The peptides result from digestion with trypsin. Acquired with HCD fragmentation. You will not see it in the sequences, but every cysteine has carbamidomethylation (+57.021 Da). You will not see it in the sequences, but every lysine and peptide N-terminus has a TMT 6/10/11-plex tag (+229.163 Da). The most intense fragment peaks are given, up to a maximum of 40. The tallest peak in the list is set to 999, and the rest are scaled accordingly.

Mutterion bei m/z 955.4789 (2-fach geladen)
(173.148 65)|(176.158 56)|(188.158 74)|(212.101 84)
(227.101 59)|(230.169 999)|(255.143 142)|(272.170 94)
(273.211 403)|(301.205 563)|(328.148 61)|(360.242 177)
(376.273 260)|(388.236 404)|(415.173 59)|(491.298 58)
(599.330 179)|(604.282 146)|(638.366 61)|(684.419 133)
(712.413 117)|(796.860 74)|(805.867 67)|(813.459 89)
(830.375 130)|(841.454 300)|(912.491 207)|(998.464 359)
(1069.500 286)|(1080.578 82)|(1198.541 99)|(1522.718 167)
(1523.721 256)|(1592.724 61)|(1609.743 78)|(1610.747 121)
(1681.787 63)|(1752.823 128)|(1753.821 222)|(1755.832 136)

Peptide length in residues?
Length: 16 residues.

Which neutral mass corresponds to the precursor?
Using (m/z − 1.00728) × 2, the mass is 1908.943 Da.

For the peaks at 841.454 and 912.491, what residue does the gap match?
Subtraction gives 71.037, which matches the residue mass of alanine (A) (71.037).

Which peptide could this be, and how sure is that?
ASPNLEAPAPETACPR
Certainty: firm, 99%

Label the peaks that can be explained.
cleaved tag = 230.169, b1 = 301.205, b2 = 388.236, a1 = 273.211, y9 = 998.464, b6 = 841.454, y10 = 1069.500, y14 13C = 1523.721, b7 = 912.491, b4 = 599.330, a2 = 360.242, y14 = 1522.718, y5 = 604.282, y2-NH3 = 255.143, a5 = 684.419, y7 = 830.375, y15 13C = 1610.747, b5 = 712.413, y11 = 1198.541, y2 = 272.170, a6 = 813.459, int. PN = 212.101, b9 = 1080.578, y15 = 1609.743, y15-NH3²⁺ = 796.860, int. PET = 328.148, y15-NH3 = 1592.724, y3-NH3 = 415.173, int. PE = 227.101

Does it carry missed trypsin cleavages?
Missed cleavages: none.

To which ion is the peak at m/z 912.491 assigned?
At m/z 912.491: b7, corresponding to the first 7 residues (ASPNLEA), charge 1+.